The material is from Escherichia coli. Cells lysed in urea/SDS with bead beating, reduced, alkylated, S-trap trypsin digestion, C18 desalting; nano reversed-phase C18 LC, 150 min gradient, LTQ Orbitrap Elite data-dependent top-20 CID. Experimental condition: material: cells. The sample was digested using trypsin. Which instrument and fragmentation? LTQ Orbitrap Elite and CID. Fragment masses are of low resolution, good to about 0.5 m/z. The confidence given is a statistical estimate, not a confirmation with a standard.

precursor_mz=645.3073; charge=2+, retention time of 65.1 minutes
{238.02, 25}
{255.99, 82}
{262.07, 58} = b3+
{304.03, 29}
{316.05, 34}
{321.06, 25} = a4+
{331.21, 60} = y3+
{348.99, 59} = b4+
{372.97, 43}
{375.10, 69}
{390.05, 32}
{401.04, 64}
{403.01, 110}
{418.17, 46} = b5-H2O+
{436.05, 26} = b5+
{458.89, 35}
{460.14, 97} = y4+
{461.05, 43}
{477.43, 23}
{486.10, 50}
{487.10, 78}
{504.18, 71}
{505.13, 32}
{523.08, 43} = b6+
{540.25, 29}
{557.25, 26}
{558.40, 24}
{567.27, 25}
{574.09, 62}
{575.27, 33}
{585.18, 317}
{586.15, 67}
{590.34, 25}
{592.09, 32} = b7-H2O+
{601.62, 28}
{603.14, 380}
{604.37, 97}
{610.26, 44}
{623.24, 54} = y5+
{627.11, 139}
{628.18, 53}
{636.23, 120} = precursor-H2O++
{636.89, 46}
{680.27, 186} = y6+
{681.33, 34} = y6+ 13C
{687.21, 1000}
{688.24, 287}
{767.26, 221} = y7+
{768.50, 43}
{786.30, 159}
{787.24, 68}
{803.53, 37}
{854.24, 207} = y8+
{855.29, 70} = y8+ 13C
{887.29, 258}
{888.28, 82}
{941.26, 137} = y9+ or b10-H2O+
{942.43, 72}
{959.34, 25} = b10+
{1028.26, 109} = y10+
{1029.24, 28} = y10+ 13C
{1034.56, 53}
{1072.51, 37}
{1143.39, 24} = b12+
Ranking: {"GGFSSSSGYELAK": 0.99}
Elemental formula: C56H84N14O21 | Calculated monoisotopic mass: 1288.5935 Da | Precursor mass error: +5.0 ppm | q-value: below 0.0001 | From protein: HTH-type transcriptional regulator EbgR (ebgR, P06846) | Organism: Escherichia coli